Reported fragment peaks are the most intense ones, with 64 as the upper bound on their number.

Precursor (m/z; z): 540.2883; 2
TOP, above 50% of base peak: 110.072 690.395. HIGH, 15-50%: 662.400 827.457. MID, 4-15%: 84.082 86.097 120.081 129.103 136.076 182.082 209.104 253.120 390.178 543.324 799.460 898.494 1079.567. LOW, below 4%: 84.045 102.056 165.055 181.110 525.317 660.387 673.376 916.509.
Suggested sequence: RLVSSFHAY
Assignment confidence: 0.99
Chemical formula: C50H74N14O13; Calculated mass: 1078.5560 Da; Precursor error: +5.6 ppm; Intensity explained: 93%; From protein: Rho GTPase-activating protein SYDE1 (SYDE1, Q6ZW31); Residues: 537-545
Annotation:
m/z 182.082: y1
m/z 253.120: y2
m/z 390.178: y3
m/z 543.324: b5
m/z 690.395: b6
m/z 827.457: b7
m/z 898.494: b8
m/z 525.317: b5-H2O
m/z 673.376: b6-NH3
m/z 662.400: a6
m/z 799.460: a7
m/z 1079.567: precursor
m/z 181.110: int HA-CO
m/z 209.104: int HA
m/z 86.097: Imm-L/I
m/z 110.072: Imm-H
m/z 120.081: Imm-F
m/z 136.076: Imm-Y

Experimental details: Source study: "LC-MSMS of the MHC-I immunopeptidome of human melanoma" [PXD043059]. Species sampled: Homo sapiens. Sample conditions: extract: MHC class I immunoprecipitated peptides. Data were acquired on peptides that had not been treated with a protease. Analysis was carried out on orbitrap.